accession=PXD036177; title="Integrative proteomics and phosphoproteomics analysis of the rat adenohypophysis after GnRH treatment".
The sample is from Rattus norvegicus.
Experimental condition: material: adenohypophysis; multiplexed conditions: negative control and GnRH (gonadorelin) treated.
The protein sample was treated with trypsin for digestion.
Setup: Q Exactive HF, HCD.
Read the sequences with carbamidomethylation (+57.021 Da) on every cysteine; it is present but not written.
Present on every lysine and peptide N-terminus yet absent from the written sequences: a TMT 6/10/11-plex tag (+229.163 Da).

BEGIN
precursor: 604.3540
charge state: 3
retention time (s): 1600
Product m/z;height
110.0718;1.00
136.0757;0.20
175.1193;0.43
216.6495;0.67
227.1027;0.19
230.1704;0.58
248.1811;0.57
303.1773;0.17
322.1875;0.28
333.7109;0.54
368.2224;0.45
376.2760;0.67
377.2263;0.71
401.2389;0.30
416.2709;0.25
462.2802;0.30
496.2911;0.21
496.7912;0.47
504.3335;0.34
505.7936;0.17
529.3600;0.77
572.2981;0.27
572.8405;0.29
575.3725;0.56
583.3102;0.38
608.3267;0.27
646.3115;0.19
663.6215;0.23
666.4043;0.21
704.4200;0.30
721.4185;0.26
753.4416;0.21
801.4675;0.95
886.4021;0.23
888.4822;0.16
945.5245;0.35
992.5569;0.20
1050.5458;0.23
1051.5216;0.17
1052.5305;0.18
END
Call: SVIHSLGSPEAQK
Probability: 99%
Formula: C74[13C]8H137N19[15N]2O24 | Theoretical neutral mass: 1810.0354 Da | Error: +2.6 ppm | Bonds covered: 11 of 12 | Source protein: Paternally-expressed gene 3 protein (Peg3, A0A8I5Y6D0) | Position in protein: 748-760 | Organism: Rattus norvegicus | Precursor neutral mass: 1810.040 Da
Ion assignments: {"376.2760": "y1", "504.3335": "y2", "575.3725": "y3", "704.4200": "y4", "801.4675": "y5", "401.2389": "y5^2", "888.4822": "y6", "945.5245": "y7", "416.2709": "b2", "529.3600": "b3", "666.4043": "b4", "333.7109": "b4^2", "753.4416": "b5", "377.2263": "b5^2", "462.2802": "b7^2", "505.7936": "b8^2", "368.2224": "b5-18^2", "992.5569": "b8-18", "496.7912": "b8-18^2", "227.1027": "int(PE)", "110.0718": "immonium H", "230.1704": "tag ion"}